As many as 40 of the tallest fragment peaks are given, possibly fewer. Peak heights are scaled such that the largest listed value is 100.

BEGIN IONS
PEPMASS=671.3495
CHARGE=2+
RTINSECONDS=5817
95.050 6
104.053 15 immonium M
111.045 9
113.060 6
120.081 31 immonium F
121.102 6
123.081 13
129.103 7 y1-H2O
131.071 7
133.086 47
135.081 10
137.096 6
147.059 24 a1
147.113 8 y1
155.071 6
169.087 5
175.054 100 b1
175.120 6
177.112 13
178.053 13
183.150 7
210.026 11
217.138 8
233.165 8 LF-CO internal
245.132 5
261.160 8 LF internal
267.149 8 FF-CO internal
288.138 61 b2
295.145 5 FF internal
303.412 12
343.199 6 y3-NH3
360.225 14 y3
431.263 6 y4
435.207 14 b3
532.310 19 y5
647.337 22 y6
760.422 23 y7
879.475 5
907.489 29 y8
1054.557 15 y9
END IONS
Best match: [Carbamyl]-MLFFLDTANVK
Estimated confidence: 0.90
Could also be: nothing close
Mods: carbamylation on the N-terminus | Elemental formula: C62H96N14O17S | Error: +3.4 ppm | Bond coverage: 9 of 10 | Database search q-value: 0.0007 | Protein match: Probable transaldolase (tal, A0A0S4KPB4) | Protein positions: 1-11 | Protein's organism: Candidatus Nitrospira

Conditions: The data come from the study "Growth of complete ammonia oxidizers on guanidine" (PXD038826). Species of origin: Candidatus Nitrospira inopinata. The digest was prepared with trypsin. Setup: Q Exactive HF, HCD.